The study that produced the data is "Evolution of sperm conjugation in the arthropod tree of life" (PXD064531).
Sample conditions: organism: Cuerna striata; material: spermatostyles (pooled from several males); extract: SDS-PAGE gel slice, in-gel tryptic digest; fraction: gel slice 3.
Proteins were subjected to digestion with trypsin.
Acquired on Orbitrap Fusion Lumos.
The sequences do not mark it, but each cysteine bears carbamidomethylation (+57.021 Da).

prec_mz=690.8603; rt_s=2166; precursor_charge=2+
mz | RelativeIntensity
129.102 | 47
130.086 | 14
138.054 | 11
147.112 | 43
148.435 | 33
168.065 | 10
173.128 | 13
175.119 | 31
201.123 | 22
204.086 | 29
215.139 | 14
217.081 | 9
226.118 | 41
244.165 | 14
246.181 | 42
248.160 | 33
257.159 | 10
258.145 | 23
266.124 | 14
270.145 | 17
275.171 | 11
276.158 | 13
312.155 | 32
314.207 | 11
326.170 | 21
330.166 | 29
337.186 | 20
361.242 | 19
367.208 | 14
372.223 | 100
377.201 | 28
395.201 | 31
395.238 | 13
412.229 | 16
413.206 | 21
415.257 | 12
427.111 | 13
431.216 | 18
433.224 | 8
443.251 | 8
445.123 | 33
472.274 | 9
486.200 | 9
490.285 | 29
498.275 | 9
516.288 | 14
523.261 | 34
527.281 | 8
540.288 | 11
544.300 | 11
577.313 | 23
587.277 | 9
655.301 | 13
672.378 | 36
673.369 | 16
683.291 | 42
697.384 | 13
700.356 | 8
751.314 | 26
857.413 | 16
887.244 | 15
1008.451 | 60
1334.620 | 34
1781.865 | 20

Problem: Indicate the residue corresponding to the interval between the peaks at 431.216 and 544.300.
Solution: A residue mass of 113.084, that of leucine or isoleucine (L/I), matches the observed gap of 113.084.

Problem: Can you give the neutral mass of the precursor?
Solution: Subtract 1.00728 from the m/z and multiply the result by 2: 1379.706 Da.

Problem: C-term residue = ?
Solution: Lysine (K)

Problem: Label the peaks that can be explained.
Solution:
- y1 +K, 147.112
- y2 +T, 248.160
- y5 +SHD, 587.277
- y6 +I, 700.356
- b2 +LS, 201.123
- b3 +E, 330.166
- b4 +T, 431.216
- b5 +I, 544.300
- y1-H2O, 129.102
- y1-NH3, 130.086
- b3-H2O, 312.155
- b4-H2O, 413.206
- a2, 173.128

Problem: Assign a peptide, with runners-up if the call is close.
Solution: LSETIHISHDTK
Conf.: secure, 99%
Not ruled out: none found
Another precursor seems to contribute: SGLHQCPIDPQK (2+), giving b3 258.145, y2 275.171, y3 372.223, b4 395.201, b5 523.261, b6 683.291, y6 697.384, y7 857.413, b9 1008.451